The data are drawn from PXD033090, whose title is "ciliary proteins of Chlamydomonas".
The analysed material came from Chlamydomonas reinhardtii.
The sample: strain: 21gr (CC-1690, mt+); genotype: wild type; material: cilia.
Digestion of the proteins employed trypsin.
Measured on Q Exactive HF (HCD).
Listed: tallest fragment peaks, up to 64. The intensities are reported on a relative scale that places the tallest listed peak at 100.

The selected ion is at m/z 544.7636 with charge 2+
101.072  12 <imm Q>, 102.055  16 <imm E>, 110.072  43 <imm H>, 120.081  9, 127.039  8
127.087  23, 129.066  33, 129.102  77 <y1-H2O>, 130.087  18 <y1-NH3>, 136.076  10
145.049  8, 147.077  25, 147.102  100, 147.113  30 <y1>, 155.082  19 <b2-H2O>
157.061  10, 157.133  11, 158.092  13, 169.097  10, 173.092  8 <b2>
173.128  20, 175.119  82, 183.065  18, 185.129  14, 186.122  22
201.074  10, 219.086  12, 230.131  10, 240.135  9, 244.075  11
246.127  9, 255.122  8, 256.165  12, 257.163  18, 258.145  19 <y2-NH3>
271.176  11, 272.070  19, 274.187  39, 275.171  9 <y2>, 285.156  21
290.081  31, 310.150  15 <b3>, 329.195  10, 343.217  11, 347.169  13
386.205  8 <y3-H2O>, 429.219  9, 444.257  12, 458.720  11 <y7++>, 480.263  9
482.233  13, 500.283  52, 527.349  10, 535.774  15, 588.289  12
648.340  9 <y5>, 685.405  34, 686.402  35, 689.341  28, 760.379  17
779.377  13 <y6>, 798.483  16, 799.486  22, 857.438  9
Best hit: ATHMMLEQK - firm
Mods: none
Molecular formula: C45H77N13O14S2
Precursor mass error: -2.6 ppm
Share of listed intensity explained: 24%
Backbone bonds with an ion: 5 of 8
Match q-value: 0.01
Protein match: Cilia- and flagella-associated protein 45 (CFAP45, A8I9E8)
Position in protein: 136-144
Precursor neutral mass: 1087.513 Da
Residues the ladder does not order: A1-T2, M5-E7